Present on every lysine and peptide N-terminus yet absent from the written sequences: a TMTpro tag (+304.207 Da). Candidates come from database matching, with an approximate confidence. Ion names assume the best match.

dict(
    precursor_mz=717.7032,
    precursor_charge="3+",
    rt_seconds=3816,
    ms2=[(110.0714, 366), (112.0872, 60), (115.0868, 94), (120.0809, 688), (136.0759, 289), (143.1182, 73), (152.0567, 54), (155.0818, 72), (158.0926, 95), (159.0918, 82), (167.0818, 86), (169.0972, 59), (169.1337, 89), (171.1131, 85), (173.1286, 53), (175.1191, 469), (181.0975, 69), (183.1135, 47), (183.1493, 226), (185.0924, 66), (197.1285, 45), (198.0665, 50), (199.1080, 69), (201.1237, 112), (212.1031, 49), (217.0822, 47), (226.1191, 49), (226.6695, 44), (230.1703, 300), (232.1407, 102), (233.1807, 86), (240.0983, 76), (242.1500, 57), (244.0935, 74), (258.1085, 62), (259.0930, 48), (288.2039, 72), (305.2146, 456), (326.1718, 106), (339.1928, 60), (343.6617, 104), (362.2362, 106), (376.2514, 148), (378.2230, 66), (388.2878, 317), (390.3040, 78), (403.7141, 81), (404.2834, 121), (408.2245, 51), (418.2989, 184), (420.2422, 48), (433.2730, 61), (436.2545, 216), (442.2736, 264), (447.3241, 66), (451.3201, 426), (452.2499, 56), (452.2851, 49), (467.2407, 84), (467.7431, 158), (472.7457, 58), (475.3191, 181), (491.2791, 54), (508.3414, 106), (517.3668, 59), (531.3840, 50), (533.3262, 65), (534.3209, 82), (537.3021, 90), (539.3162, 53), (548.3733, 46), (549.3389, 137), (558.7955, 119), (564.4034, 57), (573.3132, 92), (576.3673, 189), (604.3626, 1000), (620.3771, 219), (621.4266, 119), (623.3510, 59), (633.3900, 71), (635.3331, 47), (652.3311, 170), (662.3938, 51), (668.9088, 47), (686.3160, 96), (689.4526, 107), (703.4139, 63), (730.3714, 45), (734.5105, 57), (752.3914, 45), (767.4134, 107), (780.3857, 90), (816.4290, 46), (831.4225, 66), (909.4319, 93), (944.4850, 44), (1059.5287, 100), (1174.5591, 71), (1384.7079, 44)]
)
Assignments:
175.12: y1 +R
730.37: y6
831.42: y7 +T
1059.53: y9 +LD
1174.56: y10 +D
1384.71: y12 +PI
436.25: b1 +M
549.34: b2 +L
620.38: b3 +A
767.41: b4 +M[Oxidation]
158.09: y1-NH3
703.41: b4-CH4SO
112.09: imm. R-NH3
305.21: cleaved tag
Ranked matches: {"MLAM[Oxidation]PIDLDTLSPEER": "90%"}
Mods: oxidation on M4
Monoisotopic mass: 2150.0924 Da
Share of listed intensity explained: 18%
Backbone bonds with an ion: 9 of 15
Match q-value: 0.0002
Source protein: Large ribosomal subunit protein mL55 (MRPL55, Q7Z7F7)
Protein's organism: Homo sapiens
Observed mass: 2150.088 Da

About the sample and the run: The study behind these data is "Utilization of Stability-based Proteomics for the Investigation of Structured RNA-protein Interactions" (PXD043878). Origin (species): Homo sapiens. LNCaP nuclear lysates treated with RNA ligands; SPROX, TPP or triple helix pulldown; iFASP digestion, TMT 16-plex labelling, offline C18 cleanup; LC-MS/MS on Orbitrap Exploris 480. Sample conditions: strain: LNCaP; material: nuclear lysate. Enzymatic digestion was performed using trypsin. Acquisition details: instrument Orbitrap Exploris 480, fragmentation HCD.